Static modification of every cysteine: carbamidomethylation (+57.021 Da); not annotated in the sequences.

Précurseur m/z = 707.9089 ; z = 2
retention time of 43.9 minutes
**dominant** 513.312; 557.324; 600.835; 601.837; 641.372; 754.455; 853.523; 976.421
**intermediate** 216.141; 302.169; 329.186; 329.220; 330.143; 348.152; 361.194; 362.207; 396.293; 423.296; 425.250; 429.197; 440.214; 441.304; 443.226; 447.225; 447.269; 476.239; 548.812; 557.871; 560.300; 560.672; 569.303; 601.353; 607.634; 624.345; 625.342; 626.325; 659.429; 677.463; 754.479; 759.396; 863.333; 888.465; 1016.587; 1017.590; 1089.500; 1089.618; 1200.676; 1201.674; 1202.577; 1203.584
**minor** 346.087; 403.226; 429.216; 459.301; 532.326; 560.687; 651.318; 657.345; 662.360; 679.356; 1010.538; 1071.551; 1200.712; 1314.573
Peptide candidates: {"TISPYVIQALGPR": "99%"}
PTMs: none | Molecular formula: C65H107N17O18 | Calculated mass: 1413.7980 Da | Error: +3.7 ppm | Intensity explained: 49% | Protein match: Methylglutaconyl-CoA hydratase (CCNA_02251, A0A0H3CA75) | Location: 162-174 | Species: Caulobacter vibrioides | Peptide ends: one end was not made by the enzyme | Residues the ladder does not order: T1-I2, A9-R13
What each peak is: {"y5": 513.312, "y6": 641.372, "y7": 754.455, "y8": 853.523, "y9": 1016.587, "y10++": 557.324, "y11": 1200.676, "y11++": 600.835, "b3": 302.169, "y4-NH3": 425.250, "y6-NH3": 624.345, "y10-NH3++": 548.812, "internal SPY-H2O": 330.143, "internal SPY": 348.152, "internal SPYV": 447.225, "y9 M+1": 1017.590}

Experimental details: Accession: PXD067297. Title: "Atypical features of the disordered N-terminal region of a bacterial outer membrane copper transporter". Taxon: Caulobacter vibrioides NA1000. The sample: strain: NA1000; medium: PYE. The protein sample was treated with trypsin for digestion. The spectra were recorded on timsTOF Pro.